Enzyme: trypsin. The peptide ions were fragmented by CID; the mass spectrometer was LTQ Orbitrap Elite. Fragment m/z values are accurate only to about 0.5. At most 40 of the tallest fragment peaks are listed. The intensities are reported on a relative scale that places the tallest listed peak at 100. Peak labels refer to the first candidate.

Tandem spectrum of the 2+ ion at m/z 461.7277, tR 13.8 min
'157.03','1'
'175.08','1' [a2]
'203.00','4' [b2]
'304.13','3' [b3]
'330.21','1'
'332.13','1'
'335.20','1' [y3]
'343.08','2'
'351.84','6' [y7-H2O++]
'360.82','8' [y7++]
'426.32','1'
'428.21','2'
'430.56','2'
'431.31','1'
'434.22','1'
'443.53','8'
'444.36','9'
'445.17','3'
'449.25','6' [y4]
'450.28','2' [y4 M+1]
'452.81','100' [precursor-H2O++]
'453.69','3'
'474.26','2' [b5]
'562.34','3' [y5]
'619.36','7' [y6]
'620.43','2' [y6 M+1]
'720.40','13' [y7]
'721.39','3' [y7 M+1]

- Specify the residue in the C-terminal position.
  K (lysine).

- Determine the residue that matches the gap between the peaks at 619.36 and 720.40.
  Gap of 101.04 observed, consistent with residue mass 101.05 for threonine (T).

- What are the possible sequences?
  SDTGINTSK
Match confidence: near certain

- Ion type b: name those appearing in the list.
  b2, b3 and b5.

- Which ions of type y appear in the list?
  y3, y4, y5, y6 and y7.